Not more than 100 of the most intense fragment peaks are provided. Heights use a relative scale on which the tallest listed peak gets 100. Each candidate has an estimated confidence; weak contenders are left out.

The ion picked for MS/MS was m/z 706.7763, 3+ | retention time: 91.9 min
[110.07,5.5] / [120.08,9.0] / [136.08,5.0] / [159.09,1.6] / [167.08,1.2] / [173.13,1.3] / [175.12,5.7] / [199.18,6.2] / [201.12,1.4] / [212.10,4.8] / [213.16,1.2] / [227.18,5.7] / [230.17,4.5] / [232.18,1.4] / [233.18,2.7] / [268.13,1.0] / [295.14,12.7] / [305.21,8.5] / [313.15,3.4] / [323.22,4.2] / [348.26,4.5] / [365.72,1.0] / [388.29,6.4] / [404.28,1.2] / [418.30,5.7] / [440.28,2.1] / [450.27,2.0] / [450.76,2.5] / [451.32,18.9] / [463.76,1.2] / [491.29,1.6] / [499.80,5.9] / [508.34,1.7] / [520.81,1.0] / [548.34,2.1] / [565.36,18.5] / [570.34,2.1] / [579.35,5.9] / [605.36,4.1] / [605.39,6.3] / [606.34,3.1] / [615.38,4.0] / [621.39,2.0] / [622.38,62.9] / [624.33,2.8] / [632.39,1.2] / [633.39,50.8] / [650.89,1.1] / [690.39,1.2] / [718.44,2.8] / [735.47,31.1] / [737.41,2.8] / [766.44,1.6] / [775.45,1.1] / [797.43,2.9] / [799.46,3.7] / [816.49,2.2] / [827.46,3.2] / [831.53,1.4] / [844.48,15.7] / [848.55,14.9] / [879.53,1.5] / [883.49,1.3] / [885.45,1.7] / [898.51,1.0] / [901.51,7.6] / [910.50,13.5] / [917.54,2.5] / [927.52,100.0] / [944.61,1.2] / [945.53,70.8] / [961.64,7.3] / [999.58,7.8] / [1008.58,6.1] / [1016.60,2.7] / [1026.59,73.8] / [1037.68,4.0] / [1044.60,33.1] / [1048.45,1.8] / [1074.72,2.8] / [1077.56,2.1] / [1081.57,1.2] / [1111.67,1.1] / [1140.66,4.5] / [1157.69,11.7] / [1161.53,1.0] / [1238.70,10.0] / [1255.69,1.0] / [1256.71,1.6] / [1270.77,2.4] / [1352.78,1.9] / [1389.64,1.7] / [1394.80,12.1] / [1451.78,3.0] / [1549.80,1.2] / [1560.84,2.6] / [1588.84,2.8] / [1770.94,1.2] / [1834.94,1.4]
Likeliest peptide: [+304.2071]-LTNPNTVIILIGNK[+304.2071], very strong
Modifications: a TMTpro tag on the N-terminus and a TMTpro tag on K14
Chemical formula: C84[13C]14H170N20[15N]4O26
Error: +0.1 ppm
Bond coverage: 11 of 13
Source protein: Ras-related protein Rab-14 (Rab14, P61107)
Organism: Rattus norvegicus
Peptide ends: one end was not made by the enzyme
Order not fixed by the main ion series: T2-N3, P4-N5
Peaks accounted for: [(173.13, "int TV-CO"), (199.18, "int II-CO"), (201.12, "int TV"), (212.10, "int NP"), (213.16, "int VI"), (227.18, "int II"), (295.14, "int TNP-H2O"), (305.21, "whole tag"), (313.15, "int TNP"), (418.30, "b1"), (451.32, "y1"), (548.34, "y2-NH3"), (565.36, "y2"), (605.36, "y3-NH3"), (605.39, "a3"), (615.38, "b3-H2O"), (622.38, "y3"), (633.39, "b3"), (718.44, "y4-NH3"), (735.47, "y4"), (816.49, "a5"), (827.46, "b5-NH3"), (831.53, "y5-NH3"), (844.48, "b5"), (848.55, "y5"), (917.54, "a6"), (927.52, "b6-H2O"), (944.61, "y6-NH3"), (945.53, "b6"), (961.64, "y6"), (1016.60, "a7"), (1026.59, "b7-H2O"), (1044.60, "b7"), (1074.72, "y7"), (1140.66, "b8-NH3"), (1157.69, "b8"), (1270.77, "b9")]

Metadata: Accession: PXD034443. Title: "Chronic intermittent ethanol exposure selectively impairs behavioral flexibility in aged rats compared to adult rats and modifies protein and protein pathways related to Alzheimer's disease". The sample originates from Rattus norvegicus. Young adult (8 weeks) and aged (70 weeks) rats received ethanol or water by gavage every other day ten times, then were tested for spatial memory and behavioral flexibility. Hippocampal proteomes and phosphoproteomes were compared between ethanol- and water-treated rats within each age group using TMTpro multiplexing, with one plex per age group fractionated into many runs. Conditions of this sample: material: hippocampus; time: aged (70 weeks old at start); tmt mix: ethanol gavage and water gavage rats; fraction: 23. Proteolysis was carried out with trypsin. Measured on Q Exactive HF.